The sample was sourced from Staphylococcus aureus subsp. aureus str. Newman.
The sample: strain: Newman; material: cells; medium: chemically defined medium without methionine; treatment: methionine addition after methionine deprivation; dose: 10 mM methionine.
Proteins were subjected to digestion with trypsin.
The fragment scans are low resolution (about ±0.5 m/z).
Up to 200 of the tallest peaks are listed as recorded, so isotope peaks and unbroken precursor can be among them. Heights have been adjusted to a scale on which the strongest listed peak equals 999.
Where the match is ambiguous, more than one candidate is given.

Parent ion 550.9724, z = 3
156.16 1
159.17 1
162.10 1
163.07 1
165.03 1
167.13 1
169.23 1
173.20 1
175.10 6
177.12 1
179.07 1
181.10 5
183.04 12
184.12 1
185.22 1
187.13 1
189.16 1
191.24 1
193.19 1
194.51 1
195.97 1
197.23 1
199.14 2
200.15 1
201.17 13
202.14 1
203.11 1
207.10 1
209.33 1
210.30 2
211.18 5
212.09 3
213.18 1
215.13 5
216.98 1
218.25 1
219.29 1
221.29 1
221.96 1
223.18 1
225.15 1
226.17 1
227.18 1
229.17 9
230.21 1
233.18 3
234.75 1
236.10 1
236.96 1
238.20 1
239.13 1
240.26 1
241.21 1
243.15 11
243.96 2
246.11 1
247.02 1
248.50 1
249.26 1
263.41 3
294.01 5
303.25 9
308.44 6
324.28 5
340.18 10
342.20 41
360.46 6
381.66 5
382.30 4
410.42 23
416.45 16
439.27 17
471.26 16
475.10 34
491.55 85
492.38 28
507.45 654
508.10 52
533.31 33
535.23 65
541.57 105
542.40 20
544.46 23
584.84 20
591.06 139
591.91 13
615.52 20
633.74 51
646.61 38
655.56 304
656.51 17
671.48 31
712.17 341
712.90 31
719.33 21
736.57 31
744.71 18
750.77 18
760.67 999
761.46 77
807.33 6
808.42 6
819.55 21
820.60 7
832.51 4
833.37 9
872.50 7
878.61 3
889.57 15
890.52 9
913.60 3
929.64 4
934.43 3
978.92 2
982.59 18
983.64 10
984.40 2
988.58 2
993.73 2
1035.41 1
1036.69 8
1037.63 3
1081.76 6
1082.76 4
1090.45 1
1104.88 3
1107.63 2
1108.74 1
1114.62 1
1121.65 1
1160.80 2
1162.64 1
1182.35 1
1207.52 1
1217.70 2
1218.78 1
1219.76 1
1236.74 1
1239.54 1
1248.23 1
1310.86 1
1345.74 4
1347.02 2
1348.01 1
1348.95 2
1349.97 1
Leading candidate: MPIEVVYGFAQLKR (very strong)
Monoisotopic mass: 1649.8963 Da
Mass error: -0.6 ppm
Matched intensity: 76%
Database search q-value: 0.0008
Organism: Staphylococcus aureus
Residues whose order the peaks leave open: G8-A10, Q11-R14
Matched peaks: 342.20 (b3+) | 410.42 (y7++) | 475.10 (y12+++) | 491.55 (y8++) | 507.45 (y13+++) | 541.57 (y9++) | 544.46 (y4+) | 591.06 (y10++) | 646.61 (y11-H2O++) | 655.56 (y11++) | 712.17 (y12++) | 760.67 (y13++) | 819.55 (y7+) | 820.60 (y7+ isotope)